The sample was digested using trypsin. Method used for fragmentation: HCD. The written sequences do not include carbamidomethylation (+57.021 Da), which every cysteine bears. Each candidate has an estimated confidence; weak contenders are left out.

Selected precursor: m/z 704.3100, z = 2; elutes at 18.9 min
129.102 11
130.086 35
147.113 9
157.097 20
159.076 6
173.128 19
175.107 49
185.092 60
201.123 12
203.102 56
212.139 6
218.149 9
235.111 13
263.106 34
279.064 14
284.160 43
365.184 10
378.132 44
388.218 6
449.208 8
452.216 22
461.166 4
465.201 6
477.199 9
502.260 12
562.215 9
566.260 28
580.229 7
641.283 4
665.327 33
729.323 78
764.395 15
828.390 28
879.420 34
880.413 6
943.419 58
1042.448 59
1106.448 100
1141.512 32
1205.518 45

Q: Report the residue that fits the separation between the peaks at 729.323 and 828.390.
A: They sit 99.067 apart, and that matches valine (V) (residue mass 99.068).

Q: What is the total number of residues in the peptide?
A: Residues: 12.

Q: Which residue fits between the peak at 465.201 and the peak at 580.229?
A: Measured gap 115.028 versus residue mass 115.027: a match to aspartate (D).

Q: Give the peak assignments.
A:
147.113  y1 +K
218.149  y2 +A
365.184  y3 +M[+15.9949]
452.216  y4 +S
566.260  y5 +N
729.323  y6 +Y
828.390  y7 +V
943.419  y8 +D
1106.448  y9 +M[+31.9898]
1205.518  y10 +V
203.102  b2 +TT
465.201  b4 +VM[+31.9898]
580.229  b5 +D
129.102  y1-H2O
130.086  y1-NH3
201.123  y2-NH3
388.218  y4-CH4SO
502.260  y5-CH4SO
665.327  y6-CH4SO
764.395  y7-CH4SO
879.420  y8-CH4SO
1042.448  y9-CH4SO
1141.512  y10-CH4SO
185.092  b2-H2O
284.160  b3-H2O
562.215  b5-H2O
175.107  a2
235.111  internal-VM[+31.9898]-CO
263.106  internal-VM[+31.9898]
279.064  internal-M[+31.9898]D
378.132  internal-VM[+31.9898]D
477.199  internal-VM[+31.9898]DV

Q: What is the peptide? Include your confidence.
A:
1) TTVM[+31.9898]DVYNSM[+15.9949]AK [strong, 90%]

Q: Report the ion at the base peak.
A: The ion y9 gives the peak at m/z 1106.448; it corresponds to the last 9 residues (MDVYNSMAK), charge 1+.

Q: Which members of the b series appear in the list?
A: b2, b4 and b5.

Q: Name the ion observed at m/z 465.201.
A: Peak at m/z 465.201, assigned b4: the first 4 residues (TTVM), charge 1+.

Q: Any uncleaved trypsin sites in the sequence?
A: No missed cleavages.